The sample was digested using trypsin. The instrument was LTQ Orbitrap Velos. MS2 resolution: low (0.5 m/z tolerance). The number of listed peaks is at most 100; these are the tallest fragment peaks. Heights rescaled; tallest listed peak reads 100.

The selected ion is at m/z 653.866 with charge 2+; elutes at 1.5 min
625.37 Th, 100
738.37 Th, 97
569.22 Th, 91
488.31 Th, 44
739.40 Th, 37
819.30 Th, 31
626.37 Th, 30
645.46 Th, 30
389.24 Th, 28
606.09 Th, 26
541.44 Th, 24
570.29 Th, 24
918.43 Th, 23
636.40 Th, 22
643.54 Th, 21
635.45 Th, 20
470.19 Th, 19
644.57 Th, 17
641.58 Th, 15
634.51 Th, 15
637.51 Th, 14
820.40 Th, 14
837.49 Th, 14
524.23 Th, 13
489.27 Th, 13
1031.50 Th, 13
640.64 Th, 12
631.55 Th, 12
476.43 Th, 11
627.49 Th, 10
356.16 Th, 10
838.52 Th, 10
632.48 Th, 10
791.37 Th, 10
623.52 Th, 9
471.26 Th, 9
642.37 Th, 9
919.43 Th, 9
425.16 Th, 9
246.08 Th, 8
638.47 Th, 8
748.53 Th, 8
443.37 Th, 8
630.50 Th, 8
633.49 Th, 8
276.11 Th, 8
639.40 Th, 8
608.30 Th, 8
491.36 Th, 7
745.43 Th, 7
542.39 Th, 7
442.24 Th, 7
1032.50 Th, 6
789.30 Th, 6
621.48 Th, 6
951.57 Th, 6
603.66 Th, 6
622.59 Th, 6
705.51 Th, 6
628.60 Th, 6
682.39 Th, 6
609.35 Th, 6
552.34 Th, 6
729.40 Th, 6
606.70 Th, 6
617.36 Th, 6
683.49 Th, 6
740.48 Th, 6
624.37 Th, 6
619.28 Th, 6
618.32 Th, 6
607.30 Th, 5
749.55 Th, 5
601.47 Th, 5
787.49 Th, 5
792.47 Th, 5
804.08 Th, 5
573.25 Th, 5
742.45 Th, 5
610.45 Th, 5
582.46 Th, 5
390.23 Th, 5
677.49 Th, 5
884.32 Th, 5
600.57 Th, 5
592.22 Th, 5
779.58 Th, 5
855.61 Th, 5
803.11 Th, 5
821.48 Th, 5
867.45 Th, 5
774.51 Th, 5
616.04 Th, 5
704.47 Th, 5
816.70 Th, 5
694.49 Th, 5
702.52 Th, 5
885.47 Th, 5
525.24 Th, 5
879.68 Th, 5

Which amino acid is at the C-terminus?
R, that is, arginine.

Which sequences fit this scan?
(pyro)-QLMNVLHVITR
Probability correct: 0.99

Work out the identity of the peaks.
y5 at 625.37, y6 at 738.37, b5 at 569.22, y4 at 488.31, y6 M+1 at 739.40, b7 at 819.30, y5 M+1 at 626.37, y3 at 389.24, b5 M+1 at 570.29, b8 at 918.43, b4 at 470.19, b7 M+1 at 820.40, y7 at 837.49, y4 M+1 at 489.27, b9 at 1031.50, y8^2+ at 476.43, b3 at 356.16, a7 at 791.37, b8 M+1 at 919.43, y2 at 276.11, y5-NH3 at 608.30, a4 at 442.24, b9 M+1 at 1032.50, y8 at 951.57, b6 at 682.39, y3 M+1 at 390.23

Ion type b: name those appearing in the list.
b3, b4, b5, b6, b7, b8 and b9.